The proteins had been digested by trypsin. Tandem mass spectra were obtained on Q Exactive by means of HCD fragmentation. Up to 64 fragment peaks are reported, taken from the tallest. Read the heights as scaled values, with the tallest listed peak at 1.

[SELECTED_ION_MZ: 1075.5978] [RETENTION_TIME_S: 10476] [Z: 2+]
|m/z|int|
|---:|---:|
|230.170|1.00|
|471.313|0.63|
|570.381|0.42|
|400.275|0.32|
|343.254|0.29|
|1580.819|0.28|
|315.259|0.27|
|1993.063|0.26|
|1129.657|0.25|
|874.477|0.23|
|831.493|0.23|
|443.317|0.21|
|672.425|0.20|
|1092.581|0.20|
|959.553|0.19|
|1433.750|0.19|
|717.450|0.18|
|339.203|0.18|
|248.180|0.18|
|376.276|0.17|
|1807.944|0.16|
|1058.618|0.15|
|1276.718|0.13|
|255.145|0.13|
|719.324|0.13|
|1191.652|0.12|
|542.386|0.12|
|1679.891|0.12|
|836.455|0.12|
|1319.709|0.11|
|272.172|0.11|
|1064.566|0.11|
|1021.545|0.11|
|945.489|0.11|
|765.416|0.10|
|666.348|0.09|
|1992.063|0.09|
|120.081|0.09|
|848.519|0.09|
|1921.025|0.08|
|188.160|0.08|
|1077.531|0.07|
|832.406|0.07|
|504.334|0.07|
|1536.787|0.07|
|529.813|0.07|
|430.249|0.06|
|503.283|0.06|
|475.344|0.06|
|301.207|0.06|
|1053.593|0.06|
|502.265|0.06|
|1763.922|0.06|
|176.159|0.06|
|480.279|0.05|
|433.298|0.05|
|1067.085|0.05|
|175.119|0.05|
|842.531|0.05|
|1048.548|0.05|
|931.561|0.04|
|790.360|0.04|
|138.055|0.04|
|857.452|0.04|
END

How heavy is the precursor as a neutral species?
2149.181 Da, where the mass equals 2 times (m/z − 1.00728).

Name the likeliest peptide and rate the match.
[+229.1629]-LGAVFNQVAFPLQYTPR
ID confidence: confident
Other candidates: none

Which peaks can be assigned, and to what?
cleaved tag (230.170); b3 (471.313); b4 (570.381); b2 (400.275); b1 (343.254); y13 (1580.819); a1 (315.259); b9 (1129.657); y7 (874.477); b6 (831.493); a3 (443.317); y9 (1092.581); b7 (959.553); y12 (1433.750); b5 (717.450); int(PLQ) (339.203); y16 (1807.944); b8 (1058.618); b10 (1276.718); y2-NH3 (255.145); y10 (1191.652); a4 (542.386); y14 (1679.891); y11 (1319.709); y2 (272.172); y8 (1021.545); Imm-F (120.081); int(PLQY) (502.265); prec-NH3²⁺ (1067.085); y1 (175.119); a7 (931.561); y7-NH3 (857.452)